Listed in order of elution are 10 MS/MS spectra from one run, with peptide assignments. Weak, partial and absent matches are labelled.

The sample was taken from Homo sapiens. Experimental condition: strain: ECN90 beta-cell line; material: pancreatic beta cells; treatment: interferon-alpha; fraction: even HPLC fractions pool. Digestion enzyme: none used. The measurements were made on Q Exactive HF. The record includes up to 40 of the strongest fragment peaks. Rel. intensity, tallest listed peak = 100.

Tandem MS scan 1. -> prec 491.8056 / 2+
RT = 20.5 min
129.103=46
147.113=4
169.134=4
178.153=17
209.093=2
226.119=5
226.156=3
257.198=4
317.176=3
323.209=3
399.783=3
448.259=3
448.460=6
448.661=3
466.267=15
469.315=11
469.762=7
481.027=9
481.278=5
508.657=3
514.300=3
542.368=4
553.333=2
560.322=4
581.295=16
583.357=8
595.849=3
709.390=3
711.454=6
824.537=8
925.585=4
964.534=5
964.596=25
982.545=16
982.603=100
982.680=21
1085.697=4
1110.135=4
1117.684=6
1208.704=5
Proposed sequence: GTLKNPPKK (confidence 0.90)
Modifications: none
Share of listed intensity explained: 49%
Organism: Homo sapiens
Order taken from the database: P6-K8
Annotated peaks:
y1: 147.11
y4: 469.32
y5: 583.36
y6: 711.45
y7: 824.54
y8: 925.59
b5: 514.30
y1-H2O: 129.10
y2-H2O: 257.20
precursor: 982.60

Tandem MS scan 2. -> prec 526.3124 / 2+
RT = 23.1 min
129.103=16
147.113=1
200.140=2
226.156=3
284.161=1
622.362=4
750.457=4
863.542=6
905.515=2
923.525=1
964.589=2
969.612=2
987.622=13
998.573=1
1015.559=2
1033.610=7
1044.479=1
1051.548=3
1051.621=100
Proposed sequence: STLKSIM[Oxidation]KK (confidence 0.90)
Modifications: oxidation on M7
Share of listed intensity explained: 79%
Organism: Homo sapiens
Order taken from the database: S5-K8
Annotated peaks:
y1: 147.11
y5: 622.36
y6: 750.46
y7: 863.54
y8: 964.59
b8: 905.52
y1-H2O: 129.10
b3-H2O: 284.16
precursor: 1051.62

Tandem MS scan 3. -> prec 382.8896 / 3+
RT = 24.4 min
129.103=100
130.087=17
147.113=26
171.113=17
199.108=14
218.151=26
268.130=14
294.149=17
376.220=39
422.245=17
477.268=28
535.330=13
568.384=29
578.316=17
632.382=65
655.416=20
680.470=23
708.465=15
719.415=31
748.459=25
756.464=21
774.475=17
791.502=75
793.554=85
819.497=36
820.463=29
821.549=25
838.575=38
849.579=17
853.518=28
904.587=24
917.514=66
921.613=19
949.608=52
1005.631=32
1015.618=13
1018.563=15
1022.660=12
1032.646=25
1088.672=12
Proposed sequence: KTPTSPLKM[Oxidation]K (confidence 0.99)
Modifications: oxidation on M9
Share of listed intensity explained: 41%
Organism: Homo sapiens
Order taken from the database: none
Annotated peaks:
y1: 147.11
y2: 294.15
y3: 422.25
y4: 535.33
y5: 632.38
y6: 719.42
y7: 820.46
y8: 917.51
y9: 1018.56
b8: 853.52
y1-H2O: 129.10
y1-NH3: 130.09
y5-CH4SO: 568.38
y6-CH4SO: 655.42
y7-CH4SO: 756.46

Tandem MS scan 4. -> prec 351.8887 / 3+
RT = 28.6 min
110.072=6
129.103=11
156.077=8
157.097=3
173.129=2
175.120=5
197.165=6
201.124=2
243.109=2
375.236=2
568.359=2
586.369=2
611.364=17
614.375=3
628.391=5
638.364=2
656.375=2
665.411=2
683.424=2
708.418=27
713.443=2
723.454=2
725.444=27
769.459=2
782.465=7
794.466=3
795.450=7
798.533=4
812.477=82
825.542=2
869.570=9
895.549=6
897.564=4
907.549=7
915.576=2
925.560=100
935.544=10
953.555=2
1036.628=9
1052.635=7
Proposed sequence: KISPPRSLR (confidence 0.99)
Modifications: none
Share of listed intensity explained: 71%
Organism: Homo sapiens
Order taken from the database: P5-R6, S7-L8
Annotated peaks:
y1: 175.12
y3: 375.24
y5: 628.39
y6: 725.44
y7: 812.48
y8: 925.56
y5-NH3: 611.36
y6-NH3: 708.42
y7-H2O: 794.47
y7-NH3: 795.45
y8-H2O: 907.55
int IS-CO: 173.13
int IS: 201.12

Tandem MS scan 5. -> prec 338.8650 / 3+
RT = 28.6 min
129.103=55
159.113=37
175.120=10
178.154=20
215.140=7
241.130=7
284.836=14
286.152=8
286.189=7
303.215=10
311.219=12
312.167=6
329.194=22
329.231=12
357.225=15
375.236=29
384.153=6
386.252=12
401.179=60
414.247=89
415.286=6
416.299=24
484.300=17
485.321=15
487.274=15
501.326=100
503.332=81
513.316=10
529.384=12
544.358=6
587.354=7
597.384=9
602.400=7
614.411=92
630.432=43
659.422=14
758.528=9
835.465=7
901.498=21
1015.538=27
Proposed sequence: REDLRGRL (confidence 0.80); alternatively ERDLRIGR (confidence 0.10)
More than one sequence is compatible with the scan.
Annotated peaks, assuming the first:
y4: 501.33
y5: 614.41
b2: 286.15
b3: 401.18
y4-NH3: 484.30
y5-NH3: 597.38
b3-NH3: 384.15
Probably co-isolated: SVAKTILKR [z=3] - y1 175.12, y2 303.22, y3 416.30, y4 529.38, y5 630.43, y6 758.53

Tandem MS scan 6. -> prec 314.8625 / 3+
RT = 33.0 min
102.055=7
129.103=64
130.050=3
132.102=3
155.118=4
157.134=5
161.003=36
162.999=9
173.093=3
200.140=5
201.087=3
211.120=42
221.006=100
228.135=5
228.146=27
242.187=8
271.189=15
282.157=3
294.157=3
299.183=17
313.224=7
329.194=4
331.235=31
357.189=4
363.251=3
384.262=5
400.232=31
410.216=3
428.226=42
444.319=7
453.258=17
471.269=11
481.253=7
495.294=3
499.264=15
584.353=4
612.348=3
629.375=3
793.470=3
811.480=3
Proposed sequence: ARAEAIKAL (confidence 0.99)
Modifications: none
Share of listed intensity explained: 51%
Organism: Homo sapiens
Order taken from the database: A1-R2, K7-A8
Annotated peaks:
y1: 132.10
y3: 331.24
y4: 444.32
b2: 228.15
b3: 299.18
b4: 428.23
b5: 499.26
b6: 612.35
b8: 811.48
y3-H2O: 313.22
b2-NH3: 211.12
b3-NH3: 282.16
b4-H2O: 410.22
b5-H2O: 481.25
b8-H2O: 793.47
a3: 271.19
a4: 400.23
a5: 471.27
a6: 584.35
int RAE: 357.19
int AIKA: 384.26
imm(E): 102.06

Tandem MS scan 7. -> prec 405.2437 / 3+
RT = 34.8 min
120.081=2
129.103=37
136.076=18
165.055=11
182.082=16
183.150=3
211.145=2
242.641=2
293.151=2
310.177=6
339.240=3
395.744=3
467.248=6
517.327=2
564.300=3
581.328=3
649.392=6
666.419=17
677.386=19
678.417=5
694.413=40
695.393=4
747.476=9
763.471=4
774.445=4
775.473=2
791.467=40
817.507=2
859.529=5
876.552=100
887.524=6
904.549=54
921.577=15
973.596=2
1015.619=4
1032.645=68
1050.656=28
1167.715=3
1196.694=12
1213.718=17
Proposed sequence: RRNGPLPLKY (confidence 0.99)
Modifications: none
Share of listed intensity explained: 74%
Order taken from the database: R1-G4
Annotated peaks:
y1: 182.08
y2: 310.18
b4++: 242.64
b5: 581.33
b6: 694.41
b7: 791.47
b8: 904.55
b9: 1032.65
y2-NH3: 293.15
b4-NH3: 467.25
b5-NH3: 564.30
b6-NH3: 677.39
b7-NH3: 774.45
b8-NH3: 887.52
b9-NH3: 1015.62
a6: 666.42
a7: 763.47
a8: 876.55
precursor: 1213.72
int PL-CO: 183.15
int PL: 211.15
int PLK: 339.24
imm(Y): 136.08

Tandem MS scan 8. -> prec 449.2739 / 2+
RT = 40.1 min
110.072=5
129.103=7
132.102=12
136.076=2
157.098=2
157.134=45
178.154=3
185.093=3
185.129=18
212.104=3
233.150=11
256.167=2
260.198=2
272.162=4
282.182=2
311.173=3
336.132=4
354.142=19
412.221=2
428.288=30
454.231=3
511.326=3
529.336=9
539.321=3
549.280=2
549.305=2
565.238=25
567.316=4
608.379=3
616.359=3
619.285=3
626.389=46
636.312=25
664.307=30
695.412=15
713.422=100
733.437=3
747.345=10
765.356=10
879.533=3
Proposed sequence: AISPTPALK (confidence 0.99)
Modifications: none
Share of listed intensity explained: 63%
Organism: Homo sapiens
Order taken from the database: A1-I2, L8-K9
Annotated peaks:
y2: 260.20
y4: 428.29
y5: 529.34
y6: 626.39
y7: 713.42
b2: 185.13
b3: 272.16
b6: 567.32
y1-H2O: 129.10
y5-H2O: 511.33
y5-H2O++: 256.17
y6-H2O: 608.38
y7-H2O: 695.41
b6-H2O: 549.31
a2: 157.13
a6: 539.32
int SP-CO: 157.10
int SP: 185.09
int PAL: 282.18

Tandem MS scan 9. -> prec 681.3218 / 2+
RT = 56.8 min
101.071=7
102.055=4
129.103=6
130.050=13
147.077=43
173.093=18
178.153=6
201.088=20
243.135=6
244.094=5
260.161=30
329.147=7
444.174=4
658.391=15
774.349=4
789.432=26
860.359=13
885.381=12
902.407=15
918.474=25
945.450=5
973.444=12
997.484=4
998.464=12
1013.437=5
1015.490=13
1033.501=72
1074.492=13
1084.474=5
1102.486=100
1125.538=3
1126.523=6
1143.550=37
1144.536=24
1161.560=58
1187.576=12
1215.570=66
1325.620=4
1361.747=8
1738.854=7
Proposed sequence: AEQDEMRLELQ (confidence 0.99)
Modifications: none
Share of listed intensity explained: 88%
Organism: Homo sapiens
Order taken from the database: A1-E2
Annotated peaks:
y1: 147.08
y2: 260.16
y5: 658.39
y6: 789.43
y7: 918.47
y8: 1033.50
y9: 1161.56
b2: 201.09
b3: 329.15
b4: 444.17
b7: 860.36
b8: 973.44
b9: 1102.49
b10: 1215.57
y1-NH3: 130.05
y2-NH3: 243.14
y8-H2O: 1015.49
y9-H2O: 1143.55
y9-NH3: 1144.54
b9-H2O: 1084.47
a2: 173.09
a8: 945.45
a9: 1074.49
a10: 1187.58
int QD: 244.09
imm(Q): 101.07
imm(E): 102.06

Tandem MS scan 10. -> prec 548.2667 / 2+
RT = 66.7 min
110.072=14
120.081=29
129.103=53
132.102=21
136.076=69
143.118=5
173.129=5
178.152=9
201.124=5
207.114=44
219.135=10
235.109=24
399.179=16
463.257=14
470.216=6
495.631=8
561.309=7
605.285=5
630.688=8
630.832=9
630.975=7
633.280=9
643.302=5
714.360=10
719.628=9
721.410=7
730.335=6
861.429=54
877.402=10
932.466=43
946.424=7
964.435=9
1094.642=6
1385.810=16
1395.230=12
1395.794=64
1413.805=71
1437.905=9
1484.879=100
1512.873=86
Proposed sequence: YAFNHPFSI (confidence 0.99)
Modifications: none
Share of listed intensity explained: 45%
Organism: Homo sapiens
Order taken from the database: N4-H5
Annotated peaks:
y1: 132.10
y2: 219.14
y4: 463.26
y6: 714.36
y7: 861.43
y8: 932.47
b2: 235.11
b5: 633.28
b6: 730.34
b7: 877.40
b8: 964.44
y2-H2O: 201.12
b8-H2O: 946.42
a2: 207.11
a5: 605.29
int FNH: 399.18
int AFNH: 470.22
imm(H): 110.07
imm(F): 120.08
imm(Y): 136.08